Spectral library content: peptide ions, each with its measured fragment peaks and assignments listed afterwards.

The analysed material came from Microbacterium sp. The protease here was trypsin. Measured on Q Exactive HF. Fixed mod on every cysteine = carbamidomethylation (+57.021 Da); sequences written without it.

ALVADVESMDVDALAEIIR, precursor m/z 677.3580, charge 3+
143.118  50.9, 157.134  75.0 <a2>, 158.093  7.8 <y1-NH3>, 159.076  8.1 <int(AD-CO)>, 171.113  24.3
175.119  64.4 <y1>, 185.128  75.5 <b2>, 185.165  8.7, 187.072  7.8 <int(AD)>, 187.108  29.6 <int(DV-CO)>
201.086  9.1 <int(AE)>, 201.123  18.6 <int(VE-CO)>, 215.102  11.7 <int(DV)>, 229.117  10.8 <int(VE)>, 239.175  8.0
284.196  24.4 <b3>, 286.141  39.0, 288.203  9.5 <y2>, 300.156  8.6 <int(DAL)>, 357.176  8.0
388.229  24.0, 393.215  8.1, 401.288  22.0 <y3>, 470.257  19.3 <b5>, 486.220  8.1
501.315  9.2, 530.331  42.4 <y4>, 569.328  8.3 <b6>, 594.300  25.1, 601.367  100.0 <y5>
670.386  9.2, 714.447  39.4 <y6>, 741.362  37.1, 785.481  28.6 <y7>, 800.467  9.6
820.338  9.0, 900.517  78.4 <y8>, 904.430  45.8, 1114.609  8.1 <y10>, 1332.683  8.5 <y12>
Confidence in the match: high, 90%

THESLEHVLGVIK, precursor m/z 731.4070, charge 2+
110.072  18.9 <immonium H>, 129.102  20.3 <y1-H2O>, 130.086  11.7 <y1-NH3>, 147.113  26.1 <y1>, 166.061  10.8
167.093  16.1, 195.088  32.9, 211.118  9.8 <a2>, 221.104  5.7 <b2-H2O>, 222.087  21.1
239.114  100.0 <b2>, 260.197  22.3 <y2>, 267.109  6.1 <int(HE)>, 270.181  4.6 <int(VLG)>, 350.146  4.7 <b3-H2O>
368.156  31.7 <b3>, 416.288  12.9 <y4>, 455.189  6.3 <b4>, 529.371  14.6 <y5>, 550.264  5.3 <b5-H2O>
568.274  5.4 <b5>, 628.434  6.5 <y6>, 695.334  6.3, 697.314  8.1 <b6>, 765.499  10.9 <y7>
808.417  4.6, 834.371  10.0 <b7>, 835.469  5.7, 865.446  5.7, 894.546  10.2 <y8>
933.443  10.2 <b8>, 964.506  7.3, 1007.618  6.9 <y9>, 1046.525  7.3 <b9>, 1077.589  4.8
1094.655  29.6 <y10>, 1103.553  8.3 <b10>, 1202.614  10.9 <b11>, 1205.694  7.7 <y11-H2O>, 1223.699  40.0 <y11>
Confidence in the match: very high, 99%

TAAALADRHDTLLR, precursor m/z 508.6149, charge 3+
110.072  2.1 <immonium H>, 115.087  8.5 <int(AA-CO)>, 116.071  2.5, 127.087  2.3, 129.102  2.2
136.076  1.8, 143.082  8.6 <int(AA)>, 145.097  100.0 <a2>, 157.133  1.6, 158.093  2.2 <y1-NH3>
158.621  1.4, 161.092  2.0, 173.092  56.7 <b2>, 175.119  24.8 <y1>, 187.144  1.4 <int(TL-CO)>
213.298  2.0, 214.118  1.9 <int(AAA)>, 215.139  1.5 <int(TL)>, 226.119  2.1 <b3-H2O>, 244.129  16.0 <b3>
256.165  1.8 <int(AAL)>, 304.161  1.3, 315.166  4.4 <b4>, 502.335  19.0 <y4>, 548.801  1.4 <y9^2>
605.338  1.9 <y10^2>, 617.362  1.8 <y5>, 640.859  4.5 <y11^2>, 676.383  8.1 <y12^2>, 754.430  2.2
779.386  1.8, 850.420  6.3
Confidence in the match: very high, 99%